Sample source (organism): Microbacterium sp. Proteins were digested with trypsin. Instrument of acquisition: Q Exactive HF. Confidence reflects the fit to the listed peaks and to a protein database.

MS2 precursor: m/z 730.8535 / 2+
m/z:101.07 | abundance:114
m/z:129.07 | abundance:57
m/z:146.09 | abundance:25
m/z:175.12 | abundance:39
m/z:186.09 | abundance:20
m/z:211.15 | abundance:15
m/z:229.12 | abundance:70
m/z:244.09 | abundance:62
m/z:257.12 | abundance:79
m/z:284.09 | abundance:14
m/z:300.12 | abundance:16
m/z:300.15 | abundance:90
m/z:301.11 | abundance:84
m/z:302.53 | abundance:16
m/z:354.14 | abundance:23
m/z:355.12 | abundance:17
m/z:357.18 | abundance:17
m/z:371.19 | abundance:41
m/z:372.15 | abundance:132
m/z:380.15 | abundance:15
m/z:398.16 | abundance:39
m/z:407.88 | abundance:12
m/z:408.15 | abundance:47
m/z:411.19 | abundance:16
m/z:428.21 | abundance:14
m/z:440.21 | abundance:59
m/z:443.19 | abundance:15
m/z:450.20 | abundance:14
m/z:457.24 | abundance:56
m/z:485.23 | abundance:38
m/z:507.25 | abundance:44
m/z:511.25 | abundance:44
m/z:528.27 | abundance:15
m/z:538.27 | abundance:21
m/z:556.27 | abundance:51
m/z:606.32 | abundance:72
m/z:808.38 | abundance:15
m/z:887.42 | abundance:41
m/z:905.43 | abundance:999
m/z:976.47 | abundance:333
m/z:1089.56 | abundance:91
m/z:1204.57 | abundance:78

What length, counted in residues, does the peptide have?
It has 15 residues.

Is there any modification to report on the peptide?
No modification to report.

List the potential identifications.
AGQDLAPSDVSSSAR
Match confidence: very high, 99%
Alternative assignments: none

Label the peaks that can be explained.
- 101.07: a(2)
- 129.07: b(2)
- 175.12: y(1)
- 186.09: GQ internal
- 229.12: DL internal
- 244.09: QD internal
- 257.12: b(3)
- 300.12: PSD internal
- 300.15: DLA internal
- 301.11: GQD internal
- 354.14: b(4)-18
- 355.12: b(4)-17
- 357.18: QDL internal
- 372.15: b(4)
- 428.21: QDLA internal
- 457.24: a(5)
- 485.23: b(5)
- 507.25: y(5)
- 528.27: a(6)
- 538.27: b(6)-18
- 556.27: b(6)
- 606.32: y(6)
- 808.38: y(8)
- 887.42: y(9)-18
- 905.43: y(9)
- 976.47: y(10)
- 1089.56: y(11)
- 1204.57: y(12)

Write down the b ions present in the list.
b2, b3, b4, b5 and b6.

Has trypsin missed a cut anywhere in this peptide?
Zero.